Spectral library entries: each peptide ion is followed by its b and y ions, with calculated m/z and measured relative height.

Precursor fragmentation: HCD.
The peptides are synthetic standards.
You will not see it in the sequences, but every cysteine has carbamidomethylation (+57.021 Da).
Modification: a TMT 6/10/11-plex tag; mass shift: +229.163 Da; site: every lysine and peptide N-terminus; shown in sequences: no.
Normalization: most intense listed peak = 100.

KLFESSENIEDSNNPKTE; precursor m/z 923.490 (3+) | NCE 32
249.108: 2 (y2)
294.218: 3 (b1++)
350.760: 6 (b2++)
352.213: 6 (y4++)
409.234: 2 (y5++)
424.294: 7 (b3++)
488.815: 18 (b4++)
532.331: 11 (b5++)
575.847: 11 (b6++)
587.428: 7 (b1)
606.366: 6 (y3)
640.369: 40 (b7++)
697.390: 100 (b8++)
700.512: 4 (b2)
703.419: 68 (y4)
753.932: 29 (b9++)
817.462: 12 (y5)
818.453: 24 (b10++)
847.581: 3 (b3)
875.967: 22 (b11++)
919.483: 5 (b12++)
931.505: 7 (y6)
976.504: 4 (b13++)
976.623: 2 (b4)
1018.537: 12 (y7)
1033.526: 6 (b14++)
1063.655: 2 (b5)
1133.564: 11 (y8)
1150.687: 2 (b6)
1262.606: 12 (y9)
1279.730: 3 (b7)
1375.690: 2 (y10)
1393.773: 5 (b8)

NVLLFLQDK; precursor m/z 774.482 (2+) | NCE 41
344.213: 100 (b1)
376.276: 79 (y1)
443.282: 94 (b2)
491.303: 23 (y2)
556.366: 98 (b3)
619.361: 28 (y3)
669.450: 67 (b4)
732.445: 23 (y4)
816.518: 35 (b5)
879.514: 28 (y5)
929.602: 10 (b6)
992.598: 17 (y6)
1057.661: 3 (b7)
1105.682: 11 (y7)
1172.688: 5 (b8)
1204.750: 3 (y8)

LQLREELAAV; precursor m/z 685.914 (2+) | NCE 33
118.086: 7 (y1)
189.123: 17 (y2)
260.160: 3 (y3)
343.254: 18 (b1)
373.245: 1 (y4)
435.274: 10 (b5++)
471.313: 9 (b2)
499.795: 45 (b6++)
556.337: 34 (b7++)
584.397: 5 (b3)
591.856: 88 (b8++)
627.374: 100 (b9++)
787.431: 3 (y7)
900.515: 4 (y8)
998.583: 3 (b6)
1028.573: 12 (y9)
1111.667: 3 (b7)
1182.704: 6 (b8)
1253.741: 2 (b9)

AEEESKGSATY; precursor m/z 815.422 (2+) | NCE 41
283.129: 10 (y2)
301.207: 89 (b1)
430.250: 79 (b2)
559.292: 100 (b3)
566.816: 23 (b6++)
595.327: 22 (b7++)
638.843: 50 (b8++)
674.361: 23 (b9++)
688.335: 98 (b4)
724.885: 12 (b10++)
775.367: 44 (b5)
855.477: 26 (y6)
942.509: 48 (y7)
1071.552: 16 (y8)
1200.595: 12 (y9)
1329.637: 10 (y10)